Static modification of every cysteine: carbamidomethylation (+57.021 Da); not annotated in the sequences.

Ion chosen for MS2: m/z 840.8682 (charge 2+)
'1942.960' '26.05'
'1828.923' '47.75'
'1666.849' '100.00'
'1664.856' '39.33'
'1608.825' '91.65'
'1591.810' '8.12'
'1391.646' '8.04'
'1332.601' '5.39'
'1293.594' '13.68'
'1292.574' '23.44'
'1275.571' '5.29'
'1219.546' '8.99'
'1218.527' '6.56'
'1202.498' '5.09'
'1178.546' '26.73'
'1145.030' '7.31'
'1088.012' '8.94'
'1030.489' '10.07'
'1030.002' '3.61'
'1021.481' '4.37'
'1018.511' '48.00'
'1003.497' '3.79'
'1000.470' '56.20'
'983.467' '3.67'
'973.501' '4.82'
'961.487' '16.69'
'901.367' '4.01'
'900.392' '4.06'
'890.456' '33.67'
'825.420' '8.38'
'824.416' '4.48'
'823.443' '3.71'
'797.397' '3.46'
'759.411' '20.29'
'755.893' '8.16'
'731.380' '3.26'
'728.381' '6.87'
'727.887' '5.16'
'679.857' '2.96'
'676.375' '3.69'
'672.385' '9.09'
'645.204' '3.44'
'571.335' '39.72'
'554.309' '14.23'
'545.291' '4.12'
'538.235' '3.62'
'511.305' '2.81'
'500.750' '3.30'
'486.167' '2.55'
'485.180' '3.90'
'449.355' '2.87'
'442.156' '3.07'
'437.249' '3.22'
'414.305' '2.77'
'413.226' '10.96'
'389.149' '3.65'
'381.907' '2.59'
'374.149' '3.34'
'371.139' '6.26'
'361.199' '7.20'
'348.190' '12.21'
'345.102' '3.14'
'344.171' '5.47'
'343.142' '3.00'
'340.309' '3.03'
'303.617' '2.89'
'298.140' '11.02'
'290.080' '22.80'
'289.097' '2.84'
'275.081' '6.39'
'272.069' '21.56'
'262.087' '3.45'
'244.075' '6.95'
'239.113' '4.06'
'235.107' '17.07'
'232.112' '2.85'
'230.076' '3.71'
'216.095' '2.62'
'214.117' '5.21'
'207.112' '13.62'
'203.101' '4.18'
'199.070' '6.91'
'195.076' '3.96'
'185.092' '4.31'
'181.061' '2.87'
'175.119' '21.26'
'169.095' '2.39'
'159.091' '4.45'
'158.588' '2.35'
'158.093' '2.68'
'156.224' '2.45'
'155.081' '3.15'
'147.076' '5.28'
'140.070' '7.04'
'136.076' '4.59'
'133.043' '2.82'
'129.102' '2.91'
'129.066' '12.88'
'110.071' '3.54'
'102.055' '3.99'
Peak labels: y1 = 175.119 | y2 = 361.199 | y4 = 571.335 | y5 = 672.385 | y6 = 759.411 | y7 = 890.456 | y8 = 961.487 | y9 = 1018.511 | y10 = 1178.546 | y11 = 1292.574 | y12 = 1391.646 | b2 = 290.080 | b3 = 389.149 | y1-17 = 158.093 | y2-17 = 344.171 | y4-17 = 554.309 | y9-18(2+) = 500.750 | y11-17 = 1275.571 | b2-18 = 272.069 | b3-18 = 371.139 | b4-18 = 485.180 | b4-17 = 486.167 | b5-18 = 645.204 | a1 = 102.055 | a2 = 262.087 | int CGA = 289.097 | int CVN = 374.149 | immonium C(cam) = 133.043 | immonium W = 159.091
Interpretation: ECVNCGAMSTPLWR
Confidence: 99%
Modifications: only the fixed ones
Error: +0.0 ppm
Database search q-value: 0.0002
Observed mass: 1679.722 Da
Residues whose order the peaks leave open: E1-C2, P11-L12

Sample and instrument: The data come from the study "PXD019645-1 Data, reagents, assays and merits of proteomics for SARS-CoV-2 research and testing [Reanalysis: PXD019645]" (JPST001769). Enzyme: trypsin. Source instrument: Orbitrap Fusion Lumos.